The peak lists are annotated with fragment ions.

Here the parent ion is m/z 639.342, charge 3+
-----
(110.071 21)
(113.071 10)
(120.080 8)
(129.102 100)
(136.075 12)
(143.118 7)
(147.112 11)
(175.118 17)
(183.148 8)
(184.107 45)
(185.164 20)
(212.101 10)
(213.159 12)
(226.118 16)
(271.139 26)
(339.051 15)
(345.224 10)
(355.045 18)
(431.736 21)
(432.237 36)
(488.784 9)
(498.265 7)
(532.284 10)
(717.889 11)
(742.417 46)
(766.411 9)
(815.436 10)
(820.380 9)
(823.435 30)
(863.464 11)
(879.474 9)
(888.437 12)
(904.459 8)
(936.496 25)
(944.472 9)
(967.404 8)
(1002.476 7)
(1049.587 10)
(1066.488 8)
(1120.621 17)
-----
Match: unidentified
Neutral mass: 1915.004 Da

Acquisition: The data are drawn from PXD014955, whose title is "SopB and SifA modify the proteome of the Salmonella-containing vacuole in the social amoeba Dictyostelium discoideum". The study's record names Dictyostelium discoideum and Salmonella enterica subsp. enterica serovar Typhimurium str. 14028S. Vacuole-enriched fractions run on NuPAGE 4-12% gel, each lane cut into 10 slices, reduced, alkylated, in-gel trypsin digestion, C18 desalting; nano-LC (EASY-nLC 1000, 15 cm C18, 30 min gradient) on Q Exactive Plus, DDA top-10 HCD. Sample details: fraction: gel slice 6. Proteins were proteolysed with trypsin. Fragmentation type: HCD.